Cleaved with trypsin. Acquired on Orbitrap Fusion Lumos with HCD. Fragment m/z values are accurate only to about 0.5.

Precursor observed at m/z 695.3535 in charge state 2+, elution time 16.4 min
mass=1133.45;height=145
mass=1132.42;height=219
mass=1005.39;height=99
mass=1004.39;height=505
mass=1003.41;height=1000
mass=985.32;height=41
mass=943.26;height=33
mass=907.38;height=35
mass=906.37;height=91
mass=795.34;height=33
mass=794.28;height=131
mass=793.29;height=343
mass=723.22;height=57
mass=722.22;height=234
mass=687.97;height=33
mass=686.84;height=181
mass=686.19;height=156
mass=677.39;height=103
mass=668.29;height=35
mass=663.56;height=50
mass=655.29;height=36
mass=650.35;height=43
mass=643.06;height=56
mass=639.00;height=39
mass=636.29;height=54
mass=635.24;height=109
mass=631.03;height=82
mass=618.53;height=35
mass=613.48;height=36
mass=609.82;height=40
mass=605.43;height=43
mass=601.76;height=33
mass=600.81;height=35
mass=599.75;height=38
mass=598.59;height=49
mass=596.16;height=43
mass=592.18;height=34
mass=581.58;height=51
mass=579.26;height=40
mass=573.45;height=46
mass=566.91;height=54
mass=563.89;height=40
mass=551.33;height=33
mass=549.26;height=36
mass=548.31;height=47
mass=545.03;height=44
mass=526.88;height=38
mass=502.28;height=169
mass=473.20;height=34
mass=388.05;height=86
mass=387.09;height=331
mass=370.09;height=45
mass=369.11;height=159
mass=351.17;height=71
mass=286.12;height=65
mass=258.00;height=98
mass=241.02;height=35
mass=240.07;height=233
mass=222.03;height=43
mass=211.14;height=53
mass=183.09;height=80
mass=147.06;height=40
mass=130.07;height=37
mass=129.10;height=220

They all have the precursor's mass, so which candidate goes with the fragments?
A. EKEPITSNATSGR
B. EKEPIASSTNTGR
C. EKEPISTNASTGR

(B)

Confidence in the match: high, 99%
Labelled peaks:
1003.41  y(10)
1004.39  y(10) M+1
793.29  y(8)
387.09  b(3)
722.22  y(7)
240.07  b(2)-H2O
1132.42  y(11)
502.28  y(10)^2
369.11  b(3)-H2O
686.19  parent-H2O^2
1133.45  y(11) M+1
794.28  y(8) M+1
635.24  y(6)
258.00  b(2)
906.37  y(9)
388.05  b(3) M+1
631.03  y(12)^2
723.22  y(7) M+1
636.29  y(6) M+1
548.31  y(5)
650.35  b(6)-H2O
985.32  y(10)-H2O
579.26  b(5)-H2O
668.29  b(6)
907.38  y(9) M+1
943.26  b(9)